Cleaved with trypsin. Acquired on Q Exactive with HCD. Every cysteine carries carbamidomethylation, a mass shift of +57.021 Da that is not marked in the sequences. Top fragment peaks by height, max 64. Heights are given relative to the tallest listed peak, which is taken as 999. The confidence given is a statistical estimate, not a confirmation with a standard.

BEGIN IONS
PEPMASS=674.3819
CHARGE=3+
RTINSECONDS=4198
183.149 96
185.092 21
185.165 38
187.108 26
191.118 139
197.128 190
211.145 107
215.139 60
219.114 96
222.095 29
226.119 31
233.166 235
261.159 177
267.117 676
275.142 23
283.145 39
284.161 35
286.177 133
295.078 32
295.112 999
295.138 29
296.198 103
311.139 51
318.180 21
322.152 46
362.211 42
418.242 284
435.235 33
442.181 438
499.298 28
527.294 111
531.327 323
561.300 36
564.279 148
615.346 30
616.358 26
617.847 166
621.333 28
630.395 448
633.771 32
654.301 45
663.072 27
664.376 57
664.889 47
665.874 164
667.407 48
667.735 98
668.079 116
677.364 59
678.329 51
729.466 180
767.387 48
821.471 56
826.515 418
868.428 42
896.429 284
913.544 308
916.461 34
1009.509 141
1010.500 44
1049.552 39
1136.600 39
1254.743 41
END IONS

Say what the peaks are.
y4 (418.242) | y5 (531.327) | y6 (630.395) | y7 (729.466) | y8 (826.515) | y9 (913.544) | y12 (1254.743) | b2 (219.114) | b6 (654.301) | b7 (767.387) | b8 (896.429) | b9 (1009.509) | a2 (191.118) | a8 (868.428) | int VSP (284.161) | int PVV (296.198) | int PSH (322.152) | int PSHL (435.235) | int PSHLE (564.279) | int PSHLEI (677.364)

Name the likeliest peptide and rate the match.
AFNPSHLEIVSPVVIGSVR 99%

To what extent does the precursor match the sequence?
m/z (calc) = 674.3775; error = +6.6 ppm.